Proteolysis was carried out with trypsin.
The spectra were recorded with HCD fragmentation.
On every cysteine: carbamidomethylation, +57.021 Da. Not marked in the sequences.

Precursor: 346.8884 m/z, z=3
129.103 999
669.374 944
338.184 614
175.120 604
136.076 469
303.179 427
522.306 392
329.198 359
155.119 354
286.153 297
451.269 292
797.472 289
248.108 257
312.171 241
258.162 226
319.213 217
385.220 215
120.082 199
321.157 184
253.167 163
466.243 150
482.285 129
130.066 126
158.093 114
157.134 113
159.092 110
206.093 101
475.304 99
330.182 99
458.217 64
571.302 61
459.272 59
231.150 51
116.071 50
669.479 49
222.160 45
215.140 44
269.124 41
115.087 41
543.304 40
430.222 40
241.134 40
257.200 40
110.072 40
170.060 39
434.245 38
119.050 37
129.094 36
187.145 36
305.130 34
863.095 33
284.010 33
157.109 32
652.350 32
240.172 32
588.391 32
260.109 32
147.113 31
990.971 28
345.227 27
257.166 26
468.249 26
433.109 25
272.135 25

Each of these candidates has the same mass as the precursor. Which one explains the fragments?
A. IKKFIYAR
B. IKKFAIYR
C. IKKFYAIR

B
b and y ions that find a matching peak: 4 for A, 7 for B and 4 for C.

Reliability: 99%
Fragment matches: 175.12 -> y1, 338.18 -> y2, 451.27 -> y3, 522.31 -> y4, 669.37 -> y5, 797.47 -> y6, 588.39 -> b5, 157.11 -> y1-18, 158.09 -> y1-17, 321.16 -> y2-17, 434.25 -> y3-17, 652.35 -> y5-17, 257.20 -> int. KK, 475.30 -> int. KKFA, 120.08 -> Imm-F, 136.08 -> Imm-Y